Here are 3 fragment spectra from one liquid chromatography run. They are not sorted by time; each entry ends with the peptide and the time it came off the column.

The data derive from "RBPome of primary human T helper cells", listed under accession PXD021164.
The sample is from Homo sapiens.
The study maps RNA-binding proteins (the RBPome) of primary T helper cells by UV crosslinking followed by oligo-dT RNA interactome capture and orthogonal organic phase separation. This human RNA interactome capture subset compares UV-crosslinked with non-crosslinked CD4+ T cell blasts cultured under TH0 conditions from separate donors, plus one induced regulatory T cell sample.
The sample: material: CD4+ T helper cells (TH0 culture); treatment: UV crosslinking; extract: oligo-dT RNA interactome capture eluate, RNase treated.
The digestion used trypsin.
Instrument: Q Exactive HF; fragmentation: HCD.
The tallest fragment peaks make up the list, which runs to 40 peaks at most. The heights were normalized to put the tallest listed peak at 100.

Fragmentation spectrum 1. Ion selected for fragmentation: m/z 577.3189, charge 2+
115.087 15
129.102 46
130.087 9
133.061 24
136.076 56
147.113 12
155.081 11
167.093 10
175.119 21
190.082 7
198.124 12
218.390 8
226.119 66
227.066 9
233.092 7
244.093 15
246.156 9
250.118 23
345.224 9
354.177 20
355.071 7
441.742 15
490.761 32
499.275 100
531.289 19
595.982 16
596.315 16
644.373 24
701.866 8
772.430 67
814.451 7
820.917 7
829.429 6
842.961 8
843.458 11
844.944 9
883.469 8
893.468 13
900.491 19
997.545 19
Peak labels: {"499.275": "y8^2+", "772.430": "y6", "226.119": "int(PQ)", "129.102": "a2", "490.761": "y8-17^2+", "644.373": "y5", "175.119": "y1", "354.177": "int(PQQ)", "997.545": "y8", "900.491": "y7", "531.289": "y4", "441.742": "y7-18^2+", "198.124": "int(PQ-28)", "345.224": "y3", "246.156": "y2", "883.469": "y7-17"}
Putative peptide: GVPQQIE(+57.02)VAR, 90%
Retention time: 54.2 min

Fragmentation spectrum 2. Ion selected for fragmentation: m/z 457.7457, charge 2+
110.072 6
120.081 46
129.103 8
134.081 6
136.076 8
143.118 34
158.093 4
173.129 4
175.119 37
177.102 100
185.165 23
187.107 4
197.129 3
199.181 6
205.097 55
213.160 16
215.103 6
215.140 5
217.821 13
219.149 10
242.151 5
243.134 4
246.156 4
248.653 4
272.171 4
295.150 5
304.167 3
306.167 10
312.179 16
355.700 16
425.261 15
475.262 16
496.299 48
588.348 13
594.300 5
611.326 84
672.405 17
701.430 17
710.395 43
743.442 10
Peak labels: {"177.102": "a2", "611.326": "y5", "205.097": "b2", "496.299": "y4", "120.081": "imm. F", "710.395": "y6", "175.119": "y1", "312.179": "y2", "355.700": "y6^2+", "425.261": "y3", "306.167": "y5^2+", "215.103": "int(VD)", "110.072": "imm. H", "295.150": "y2-17", "594.300": "y5-17", "248.653": "y4^2+", "187.107": "int(VD-28)", "158.093": "y1-17", "304.167": "b3"}
Putative peptide: GFVDALHR, 99%
Retention time: 63.0 min

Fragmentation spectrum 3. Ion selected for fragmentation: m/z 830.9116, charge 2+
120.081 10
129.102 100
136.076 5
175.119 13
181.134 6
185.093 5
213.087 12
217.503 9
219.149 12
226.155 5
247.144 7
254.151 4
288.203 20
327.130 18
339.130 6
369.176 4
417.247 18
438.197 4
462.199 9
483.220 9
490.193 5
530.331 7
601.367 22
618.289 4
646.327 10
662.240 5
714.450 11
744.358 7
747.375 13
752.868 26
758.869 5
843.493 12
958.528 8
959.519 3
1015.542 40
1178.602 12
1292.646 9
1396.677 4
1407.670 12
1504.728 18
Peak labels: {"129.102": "a1", "1015.542": "y9", "752.868": "y13^2+", "601.367": "y5", "288.203": "y2", "1504.728": "y13", "327.130": "int(PDN)", "417.247": "y3", "175.119": "y1", "843.493": "y7", "1407.670": "y12", "1178.602": "y10", "213.087": "int(PD)", "714.450": "y6", "1292.646": "y11", "483.220": "b4", "958.528": "y8", "530.331": "y4", "744.358": "y13-17^2+", "185.093": "int(PD-28)", "490.193": "int(PDNY)", "226.155": "a2", "662.240": "int(PDNYGD)", "136.076": "imm. Y", "369.176": "b3", "254.151": "b2"}
Putative peptide: (+57.02)-VPDNYGDEIAIELR, 85%; else something else, 15%
Retention time: 96.6 min